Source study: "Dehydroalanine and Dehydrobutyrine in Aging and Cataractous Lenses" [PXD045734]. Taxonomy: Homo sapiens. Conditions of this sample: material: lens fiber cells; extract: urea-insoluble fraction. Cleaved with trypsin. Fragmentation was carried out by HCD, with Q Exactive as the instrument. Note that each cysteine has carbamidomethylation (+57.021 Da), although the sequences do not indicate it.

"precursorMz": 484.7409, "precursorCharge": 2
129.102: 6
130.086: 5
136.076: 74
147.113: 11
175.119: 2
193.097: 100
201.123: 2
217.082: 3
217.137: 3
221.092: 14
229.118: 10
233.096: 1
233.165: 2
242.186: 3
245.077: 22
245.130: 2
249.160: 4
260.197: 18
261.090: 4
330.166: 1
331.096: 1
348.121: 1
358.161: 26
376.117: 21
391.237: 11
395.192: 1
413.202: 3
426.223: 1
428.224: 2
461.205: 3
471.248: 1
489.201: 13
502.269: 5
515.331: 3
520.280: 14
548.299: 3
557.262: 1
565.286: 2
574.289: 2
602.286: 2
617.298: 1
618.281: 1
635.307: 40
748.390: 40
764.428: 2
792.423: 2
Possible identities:
1) GYIN[+0.9840]EMLK [99%]
Modified residues: deamidation on N4 | Backbone bonds with an ion: 6 of 7 | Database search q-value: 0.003 | From protein: Lactase-like protein (LCTL, Q6UWM7) | Residues: 434-441
Identified fragments: y1-H2O = 129.10; y1-NH3 = 130.09; imm. Y = 136.08; y1 = 147.11; a2 = 193.10; internal IN[+0.9840]-CO = 201.12; internal N[+0.9840]E-CO = 217.08; internal ML-CO = 217.14; b2 = 221.09; internal IN[+0.9840] = 229.12; internal EM-CO = 233.10; y2-H2O = 242.19; internal N[+0.9840]E = 245.08; internal ML = 245.13; y2 = 260.20; internal EM = 261.09; internal IN[+0.9840]E = 358.16; internal N[+0.9840]EM = 376.12; y3 = 391.24; internal IN[+0.9840]EM = 489.20; y4-H2O = 502.27; y4 = 520.28; y5-H2O = 617.30; y5-NH3 = 618.28; y5 = 635.31; y6 = 748.39